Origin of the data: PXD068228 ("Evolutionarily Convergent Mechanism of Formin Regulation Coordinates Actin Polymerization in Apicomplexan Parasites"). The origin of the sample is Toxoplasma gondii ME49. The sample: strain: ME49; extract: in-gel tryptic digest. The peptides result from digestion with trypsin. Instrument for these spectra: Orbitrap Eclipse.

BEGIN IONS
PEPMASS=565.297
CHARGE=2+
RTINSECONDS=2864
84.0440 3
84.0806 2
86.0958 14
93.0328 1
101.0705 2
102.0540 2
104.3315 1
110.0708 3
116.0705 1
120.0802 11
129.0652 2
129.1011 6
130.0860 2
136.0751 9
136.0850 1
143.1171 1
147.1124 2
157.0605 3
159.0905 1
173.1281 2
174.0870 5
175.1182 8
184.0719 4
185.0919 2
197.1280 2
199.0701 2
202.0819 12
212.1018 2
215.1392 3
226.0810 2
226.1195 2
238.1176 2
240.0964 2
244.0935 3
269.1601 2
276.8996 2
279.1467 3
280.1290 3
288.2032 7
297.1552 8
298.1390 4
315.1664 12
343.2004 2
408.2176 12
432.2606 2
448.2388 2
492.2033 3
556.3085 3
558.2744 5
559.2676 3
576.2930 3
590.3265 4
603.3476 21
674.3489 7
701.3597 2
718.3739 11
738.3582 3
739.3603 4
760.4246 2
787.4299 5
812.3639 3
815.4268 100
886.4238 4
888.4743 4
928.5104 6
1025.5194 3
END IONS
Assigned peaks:
175.1182 y1 +R
288.2032 y2 +I
603.3476 y5 +SVE
718.3739 y6 +D
815.4268 y7 +P
408.2176 y7++
928.5104 y8 +L
202.0819 b2 +NS
315.1664 b3 +L
184.0719 b2-H2O
297.1552 b3-H2O
298.1390 b3-NH3
174.0870 a2
84.0440 Imm-E-H2O
86.0958 Imm-L/I
102.0540 Imm-E
Leading candidate: NSLPDSVEIR
Chance of being right: 0.99
Alternative assignments: none found
Mods: none; Formula: C47H80N14O18; Calculated monoisotopic mass: 1128.5775 Da; Share of listed intensity explained: 61%; Cleavages seen: 6 of 9; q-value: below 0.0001; Precursor neutral mass: 1128.579 Da; Residues the ladder does not order: N1-S2, S6-E8